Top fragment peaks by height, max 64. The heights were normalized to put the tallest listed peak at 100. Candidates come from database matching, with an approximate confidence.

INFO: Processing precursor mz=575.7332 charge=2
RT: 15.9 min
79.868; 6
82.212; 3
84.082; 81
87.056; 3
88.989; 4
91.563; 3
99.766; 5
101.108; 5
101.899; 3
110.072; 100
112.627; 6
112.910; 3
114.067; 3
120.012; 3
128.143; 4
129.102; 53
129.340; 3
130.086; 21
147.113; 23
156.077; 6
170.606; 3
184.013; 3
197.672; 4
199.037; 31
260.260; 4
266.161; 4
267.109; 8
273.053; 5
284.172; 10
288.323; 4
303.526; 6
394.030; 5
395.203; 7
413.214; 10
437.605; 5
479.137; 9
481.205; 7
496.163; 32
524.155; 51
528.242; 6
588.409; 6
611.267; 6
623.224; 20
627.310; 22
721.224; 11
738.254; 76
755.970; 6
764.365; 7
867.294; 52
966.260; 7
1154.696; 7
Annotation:
110.072  imm. H
84.082  imm. K-NH3
738.254  b6
129.102  y1-H2O
867.294  b7
524.155  b4
496.163  a4
147.113  y1
627.310  y5
130.086  y1-NH3
623.224  b5
721.224  b6-NH3
413.214  y3
284.172  y2
267.109  internal-EH
395.203  y3-H2O
764.365  y6
481.205  internal-HVDE
528.242  y4
101.108  imm. K
273.053  b2
266.161  y2-H2O
87.056  imm. N
Proposed sequence: C(+39.99)ENHVDEHK (prob. 0.75)

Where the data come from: Derived from Schistosoma mansoni. Recorded for this sample: material: esophageal fragment; time: adult, 45 days after mouse infection. Protease used: trypsin.